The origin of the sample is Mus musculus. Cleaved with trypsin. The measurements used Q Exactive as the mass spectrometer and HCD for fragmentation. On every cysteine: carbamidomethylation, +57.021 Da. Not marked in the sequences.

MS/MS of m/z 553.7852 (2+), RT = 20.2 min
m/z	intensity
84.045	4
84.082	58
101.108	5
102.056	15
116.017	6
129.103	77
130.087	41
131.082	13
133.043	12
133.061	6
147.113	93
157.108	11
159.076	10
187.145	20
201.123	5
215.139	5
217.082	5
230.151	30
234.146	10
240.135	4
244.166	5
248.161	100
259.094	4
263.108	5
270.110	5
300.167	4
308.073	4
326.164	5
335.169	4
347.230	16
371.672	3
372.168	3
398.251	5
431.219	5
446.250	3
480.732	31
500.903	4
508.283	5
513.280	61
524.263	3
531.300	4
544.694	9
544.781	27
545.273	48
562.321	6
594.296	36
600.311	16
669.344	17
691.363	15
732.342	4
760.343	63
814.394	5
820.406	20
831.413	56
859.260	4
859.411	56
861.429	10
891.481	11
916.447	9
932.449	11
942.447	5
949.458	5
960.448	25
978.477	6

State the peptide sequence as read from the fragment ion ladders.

Precursor m/z 553.7852 at 2+ works out to 1105.556 Da neutral mass.

y series, read from the C-terminus, beginning at water plus a proton (19.018):
y1 147.113: +128.095 = K
y2 248.161: +101.048 = T
y3 347.230: +99.069 = V
y5 594.296: +247.066 = possibly C(+57.02) + S
From the end of the y ladder to the whole peptide (MH+): 512.27 = a gap (residues unknown)

b series, read from the N-terminus, starting from a proton (1.007):
b? 398.251: +397.244 = a gap (residues unknown)
b? 513.280: +115.029 = D
b? 600.311: +87.031 = S
b? 760.343: +160.032 = C(+57.02)
b? 859.411: +99.068 = V
From the last b ion to the whole peptide (MH+, less water): 229.14 = possibly K + T

From these steps alone: [397.244]DSCVTK.

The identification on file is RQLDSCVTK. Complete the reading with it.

397.244 Da is RQL, whose residues add up to 397.244.
Whole peptide: calculated 1105.555 Da, measured 1105.556.

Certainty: 99%
Interpreted peaks: 248.16 is y2; 147.11 is y1; 129.10 is y1-18; 760.34 is b6; 513.28 is b4; 84.08 is K-17 immonium; 859.41 is b7; 831.41 is a7; 545.27 is p-17^2+; 130.09 is y1-17; 594.30 is y5; 480.73 is b8^2+; 230.15 is y2-18; 544.78 is p-18^2+; 600.31 is b5; 347.23 is y3; 133.04 is C(cam) immonium; 932.45 is y8-18; 101.11 is K immonium; 398.25 is b3; 201.12 is int VT; 942.45 is b8-18; 84.05 is Q-17 immonium; 732.34 is a6; 371.67 is b6-18^2+